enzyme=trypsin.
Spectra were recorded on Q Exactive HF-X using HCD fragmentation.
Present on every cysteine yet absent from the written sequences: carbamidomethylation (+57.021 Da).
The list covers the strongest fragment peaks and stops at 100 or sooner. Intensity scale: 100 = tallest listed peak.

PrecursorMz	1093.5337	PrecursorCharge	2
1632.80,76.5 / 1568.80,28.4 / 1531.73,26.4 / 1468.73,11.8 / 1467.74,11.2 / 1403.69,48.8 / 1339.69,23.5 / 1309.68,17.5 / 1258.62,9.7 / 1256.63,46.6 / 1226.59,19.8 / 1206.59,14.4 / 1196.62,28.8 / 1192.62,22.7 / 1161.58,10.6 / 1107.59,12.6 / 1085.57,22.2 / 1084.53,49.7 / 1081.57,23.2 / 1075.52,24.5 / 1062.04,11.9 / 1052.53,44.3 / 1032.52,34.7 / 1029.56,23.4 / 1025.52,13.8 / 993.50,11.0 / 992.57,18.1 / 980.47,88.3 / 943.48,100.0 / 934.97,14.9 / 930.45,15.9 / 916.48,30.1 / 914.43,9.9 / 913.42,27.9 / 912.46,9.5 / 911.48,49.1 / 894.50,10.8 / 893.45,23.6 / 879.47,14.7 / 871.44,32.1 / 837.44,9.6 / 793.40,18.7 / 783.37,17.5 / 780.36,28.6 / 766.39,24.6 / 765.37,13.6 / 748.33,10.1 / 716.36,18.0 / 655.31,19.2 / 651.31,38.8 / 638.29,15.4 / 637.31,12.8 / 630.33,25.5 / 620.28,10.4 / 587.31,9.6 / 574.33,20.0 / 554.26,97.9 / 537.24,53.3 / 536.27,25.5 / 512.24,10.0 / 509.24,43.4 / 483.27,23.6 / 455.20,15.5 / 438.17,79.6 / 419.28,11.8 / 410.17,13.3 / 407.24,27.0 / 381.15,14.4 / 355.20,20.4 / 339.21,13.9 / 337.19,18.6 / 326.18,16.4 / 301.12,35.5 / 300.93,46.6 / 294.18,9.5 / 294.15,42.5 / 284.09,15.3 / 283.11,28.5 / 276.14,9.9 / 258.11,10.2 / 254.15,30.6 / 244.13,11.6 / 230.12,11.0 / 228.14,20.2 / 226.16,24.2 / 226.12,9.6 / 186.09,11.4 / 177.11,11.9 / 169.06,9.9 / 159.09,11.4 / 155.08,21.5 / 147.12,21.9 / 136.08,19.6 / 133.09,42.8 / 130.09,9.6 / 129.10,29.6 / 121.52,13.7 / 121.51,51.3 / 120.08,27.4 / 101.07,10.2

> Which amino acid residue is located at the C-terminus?
That is lysine (K).

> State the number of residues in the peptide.
19 residues long.

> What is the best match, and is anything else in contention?
QGDPGVTQFYLSLEDELM(ox)K
Estimated probability: 0.99

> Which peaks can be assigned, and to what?
ion	m/z
a1	101.07
imm(F)	120.08
y1-H2O	129.10
y1-NH3	130.09
imm(Y)	136.08
y1	147.12
PG internal	155.08
b2-NH3	169.06
b2	186.09
TQ internal	230.12
PGV internal	254.15
y2-H2O	276.14
b3-H2O	283.11
b3-NH3	284.09
y2	294.15
b3	301.12
PGVT internal	355.20
b4-NH3	381.15
y3	407.24
b5-NH3	438.17
b5	455.20
PGVTQ internal	483.27
y4	536.27
b6-NH3	537.24
b6	554.26
y5-CH4SO	587.31
PGVTQF internal	630.33
b7-H2O	637.31
b7-NH3	638.29
y5	651.31
b7	655.31
b8-H2O	765.37
y12++	766.39
y6	780.36
b8	783.37
y7	893.45
y16-CH4SO++	911.48
b9-NH3	913.42
y8-CH4SO	916.48
b9	930.45
y16-NH3++	934.97
y16++	943.48
y8	980.47
y9-CH4SO	1029.56
b10-H2O	1075.52
parent-H2O++	1084.53
y10-CH4SO	1192.62
b11	1206.59
y10	1256.63
y11-CH4SO	1339.69
y11	1403.69
y12	1531.73
y13-CH4SO	1568.80
y13	1632.80

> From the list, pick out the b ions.
b2, b3, b5, b6, b7, b8, b9 and b11.